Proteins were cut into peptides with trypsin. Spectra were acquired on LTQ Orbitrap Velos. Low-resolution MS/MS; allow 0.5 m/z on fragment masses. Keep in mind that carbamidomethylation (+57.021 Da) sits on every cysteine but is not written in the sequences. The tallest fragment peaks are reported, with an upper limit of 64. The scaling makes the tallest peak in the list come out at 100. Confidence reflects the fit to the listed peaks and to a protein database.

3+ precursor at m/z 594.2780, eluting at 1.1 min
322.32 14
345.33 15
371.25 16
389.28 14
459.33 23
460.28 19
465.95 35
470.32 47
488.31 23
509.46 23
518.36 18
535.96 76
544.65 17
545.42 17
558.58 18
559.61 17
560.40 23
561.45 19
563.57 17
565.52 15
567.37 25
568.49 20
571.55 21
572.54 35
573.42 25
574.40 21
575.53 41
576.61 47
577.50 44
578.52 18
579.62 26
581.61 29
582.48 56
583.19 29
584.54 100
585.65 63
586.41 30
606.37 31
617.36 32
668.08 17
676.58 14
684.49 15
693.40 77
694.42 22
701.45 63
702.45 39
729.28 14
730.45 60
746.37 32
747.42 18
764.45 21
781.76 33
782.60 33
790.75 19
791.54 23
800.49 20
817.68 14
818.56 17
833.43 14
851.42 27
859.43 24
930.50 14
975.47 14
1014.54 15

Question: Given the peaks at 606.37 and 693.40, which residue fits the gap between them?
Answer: The two peaks differ by 87.03; this matches serine (S), residue mass 87.03.

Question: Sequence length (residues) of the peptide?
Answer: 17 residues in total.

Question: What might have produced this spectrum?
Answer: {"VTDIMGEIASASDEQSK": "99%"}

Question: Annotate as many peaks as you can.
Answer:
  606.37 y5+
  693.40 y6+
  764.45 y7+
  851.42 y8+
  518.36 y10++
  560.40 b5+
  617.36 b6+
  746.37 b7+
  859.43 b8+
  930.50 b9+
  465.95 b9++
  535.96 b11-H2O++
  701.45 b14-H2O++
  509.46 b10++ or y10-H2O++
  694.42 y6+ M+1
  747.42 b7+ M+1

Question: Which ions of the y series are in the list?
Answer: y5, y6, y7, y8 and y10.

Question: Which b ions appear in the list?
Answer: b5, b6, b7, b8 and b9.

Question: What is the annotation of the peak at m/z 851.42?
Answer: The ion y8+ gives the peak at m/z 851.42; it corresponds to the last 8 residues (SASDEQSK), charge 1+.

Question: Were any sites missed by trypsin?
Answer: It has none.